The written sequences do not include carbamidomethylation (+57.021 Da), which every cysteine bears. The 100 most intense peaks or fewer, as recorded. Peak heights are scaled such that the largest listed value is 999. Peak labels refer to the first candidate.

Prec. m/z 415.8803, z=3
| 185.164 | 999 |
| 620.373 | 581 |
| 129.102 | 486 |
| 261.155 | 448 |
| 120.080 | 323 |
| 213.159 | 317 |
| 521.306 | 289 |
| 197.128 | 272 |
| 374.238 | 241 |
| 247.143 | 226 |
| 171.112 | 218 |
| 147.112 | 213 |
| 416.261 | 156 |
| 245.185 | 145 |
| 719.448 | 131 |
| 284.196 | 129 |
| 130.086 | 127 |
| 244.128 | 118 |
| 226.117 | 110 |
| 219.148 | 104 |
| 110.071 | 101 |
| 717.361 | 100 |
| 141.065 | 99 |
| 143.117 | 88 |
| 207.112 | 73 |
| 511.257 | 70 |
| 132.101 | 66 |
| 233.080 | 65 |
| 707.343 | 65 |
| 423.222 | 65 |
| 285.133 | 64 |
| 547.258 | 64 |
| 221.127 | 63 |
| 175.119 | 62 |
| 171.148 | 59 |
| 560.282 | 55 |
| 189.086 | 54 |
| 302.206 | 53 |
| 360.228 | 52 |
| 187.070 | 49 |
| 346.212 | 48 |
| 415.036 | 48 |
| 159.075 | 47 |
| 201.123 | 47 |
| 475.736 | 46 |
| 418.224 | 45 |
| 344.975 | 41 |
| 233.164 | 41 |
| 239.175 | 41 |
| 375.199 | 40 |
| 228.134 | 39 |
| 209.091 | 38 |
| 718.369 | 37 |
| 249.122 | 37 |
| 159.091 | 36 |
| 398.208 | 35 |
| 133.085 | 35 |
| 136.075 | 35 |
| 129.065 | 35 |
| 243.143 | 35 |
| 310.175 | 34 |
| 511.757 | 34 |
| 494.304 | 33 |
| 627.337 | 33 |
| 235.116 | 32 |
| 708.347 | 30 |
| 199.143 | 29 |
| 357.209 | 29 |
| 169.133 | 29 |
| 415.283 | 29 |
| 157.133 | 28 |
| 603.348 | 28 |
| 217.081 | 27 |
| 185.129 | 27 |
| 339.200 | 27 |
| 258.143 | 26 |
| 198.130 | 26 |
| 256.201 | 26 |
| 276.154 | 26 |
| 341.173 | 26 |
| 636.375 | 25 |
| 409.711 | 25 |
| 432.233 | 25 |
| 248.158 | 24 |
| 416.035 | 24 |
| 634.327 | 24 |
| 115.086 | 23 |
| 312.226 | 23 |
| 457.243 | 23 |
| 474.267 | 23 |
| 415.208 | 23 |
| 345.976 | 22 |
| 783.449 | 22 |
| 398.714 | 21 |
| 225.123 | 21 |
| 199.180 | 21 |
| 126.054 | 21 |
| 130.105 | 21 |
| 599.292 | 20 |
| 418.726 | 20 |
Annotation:
* 110.071 = imm(H)
* 120.080 = imm(F)
* 129.102 = y1-H2O
* 130.086 = y1-NH3
* 130.105 = y1-H2O+i
* 147.112 = y1
* 197.128 = a2
* 198.130 = a2+i
* 207.112 = b2-H2O
* 225.123 = b2
* 258.143 = y2-H2O
* 276.154 = y2
* 341.173 = y8(3+)
* 409.711 = y6-NH3(2+)
* 418.224 = y6(2+)
* 418.726 = y6(2+)+i
* 423.222 = y3
* 475.736 = y7(2+)
* 511.257 = y8(2+)
* 511.757 = y8(2+)+i
* 560.282 = y4
* 707.343 = y5
* 708.347 = y5+i
Best hit: (pyro)-QLADKFHFEK
Assignment confidence: 0.99
Modified residues: cyclisation to pyroglutamate on the N-terminus | Calculated mass: 1244.6190 Da | Mass error: +0.1 ppm | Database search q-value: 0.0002 | Order taken from the database: Q1-L2

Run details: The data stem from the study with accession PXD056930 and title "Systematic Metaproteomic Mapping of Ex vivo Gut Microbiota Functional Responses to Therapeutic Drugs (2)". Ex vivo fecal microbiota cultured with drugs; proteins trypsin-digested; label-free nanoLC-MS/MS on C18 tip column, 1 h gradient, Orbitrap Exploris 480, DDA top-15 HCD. Sample details: organism: human gut metagenome; material: feces (ex vivo cultured gut microbiota). Enzyme: trypsin. Fragmentation by HCD; spectra measured on Orbitrap Exploris 480.